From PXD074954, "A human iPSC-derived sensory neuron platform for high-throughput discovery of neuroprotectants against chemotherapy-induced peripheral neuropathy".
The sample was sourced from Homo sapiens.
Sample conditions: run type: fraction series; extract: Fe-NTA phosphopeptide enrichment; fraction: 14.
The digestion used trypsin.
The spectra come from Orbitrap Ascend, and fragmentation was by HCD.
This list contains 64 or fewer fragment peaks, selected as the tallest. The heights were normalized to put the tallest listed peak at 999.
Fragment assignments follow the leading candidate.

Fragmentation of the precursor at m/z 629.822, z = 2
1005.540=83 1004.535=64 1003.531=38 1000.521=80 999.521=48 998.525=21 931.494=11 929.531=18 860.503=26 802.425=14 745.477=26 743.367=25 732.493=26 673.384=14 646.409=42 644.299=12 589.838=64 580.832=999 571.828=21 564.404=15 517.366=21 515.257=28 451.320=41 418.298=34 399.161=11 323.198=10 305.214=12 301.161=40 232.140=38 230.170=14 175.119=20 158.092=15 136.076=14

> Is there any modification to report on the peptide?
Yes, a TMTpro tag on the N-terminus and phosphorylation on S6.

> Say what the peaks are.
mz,ion
175.12,y1
232.14,y2
418.30,b1
517.37,b2
646.41,b3
745.48,b4
860.50,b5
158.09,y1-NH3
301.16,y3-H3PO4
515.26,y5-H3PO4
644.30,y6-H3PO4
743.37,y7-H3PO4
929.53,b6-H3PO4
580.83,parent-H3PO4 2+
305.21,intact tag

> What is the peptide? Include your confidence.
(tmtpro)-LVEVDS(ph)GR (confidence 99%)

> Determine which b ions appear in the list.
b1, b2, b3, b4 and b5.